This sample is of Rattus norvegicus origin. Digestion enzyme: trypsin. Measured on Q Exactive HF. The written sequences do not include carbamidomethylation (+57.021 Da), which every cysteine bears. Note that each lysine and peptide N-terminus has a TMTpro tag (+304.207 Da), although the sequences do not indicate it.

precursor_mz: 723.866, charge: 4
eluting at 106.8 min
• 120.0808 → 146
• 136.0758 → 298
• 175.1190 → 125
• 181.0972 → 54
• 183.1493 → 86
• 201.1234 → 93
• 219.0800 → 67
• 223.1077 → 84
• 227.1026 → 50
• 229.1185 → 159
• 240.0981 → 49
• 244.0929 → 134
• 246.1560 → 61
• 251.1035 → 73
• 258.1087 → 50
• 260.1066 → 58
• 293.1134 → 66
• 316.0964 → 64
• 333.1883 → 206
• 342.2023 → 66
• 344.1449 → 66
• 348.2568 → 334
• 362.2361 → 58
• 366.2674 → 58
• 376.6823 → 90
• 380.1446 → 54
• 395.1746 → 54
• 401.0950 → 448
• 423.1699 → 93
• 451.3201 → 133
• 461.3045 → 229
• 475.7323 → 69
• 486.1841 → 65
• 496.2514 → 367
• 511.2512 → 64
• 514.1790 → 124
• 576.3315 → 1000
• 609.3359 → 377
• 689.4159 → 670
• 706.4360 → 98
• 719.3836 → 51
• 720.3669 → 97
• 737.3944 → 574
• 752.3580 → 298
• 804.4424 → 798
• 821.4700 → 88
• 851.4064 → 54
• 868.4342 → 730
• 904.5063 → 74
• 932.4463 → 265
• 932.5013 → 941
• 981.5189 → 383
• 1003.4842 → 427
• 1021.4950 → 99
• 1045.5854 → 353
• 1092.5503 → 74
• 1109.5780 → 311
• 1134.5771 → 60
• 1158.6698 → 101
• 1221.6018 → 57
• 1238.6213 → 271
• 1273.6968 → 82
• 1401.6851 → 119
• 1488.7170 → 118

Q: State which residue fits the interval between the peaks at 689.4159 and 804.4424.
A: For a gap of 115.0265, the match is aspartate (D), with residue mass 115.0269.

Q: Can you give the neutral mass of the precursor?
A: 2891.435 Da, which is the difference m/z − 1.00728 multiplied by 4.

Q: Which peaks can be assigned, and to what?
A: y_1 175.1190, y_2 246.1560, y_3 333.1883, y_4 496.2514, y_5 609.3359, y_6 737.3944, y_7 868.4342, y_8 981.5189, y_9 1109.5780, y_10 1238.6213, y_11 1401.6851, y_12 1488.7170, b_1 362.2361, b_2 461.3045, b_3 576.3315, b_4 689.4159, b_5 804.4424, b_6 932.5013, b_7 1045.5854, b_8 1158.6698, b_9 1273.6968, y_6-18 719.3836, y_6-17 720.3669, y_7-17 851.4064, y_9-17 1092.5503, y_10-17 1221.6018, a_6 904.5063, int DL-28 201.1234, int MS 219.0800, int SY-28 223.1077, int DL 229.1185, int EQ-18 240.0981, int DQ 244.0929, int SY 251.1035, int EQ 258.1087, int MQ 260.1066, int YE 293.1134, int LLD 342.2023, int DLD 344.1449, int SYE 380.1446, immonium Y 136.0758

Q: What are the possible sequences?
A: GVDLDQLLDMSYEQLMQLYSAR
Estimated probability: 99%
Close rivals: n/a

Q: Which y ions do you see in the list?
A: y1, y2, y3, y4, y5, y6, y7, y8, y9, y10, y11 and y12.

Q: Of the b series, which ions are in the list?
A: b1, b2, b3, b4, b5, b6, b7, b8 and b9.

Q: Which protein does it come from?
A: Small ribosomal subunit protein uS19 (Rps15, P62845), residues 19 to 40; it is shared, with other genes numbering 2.

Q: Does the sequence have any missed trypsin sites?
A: Count: 0.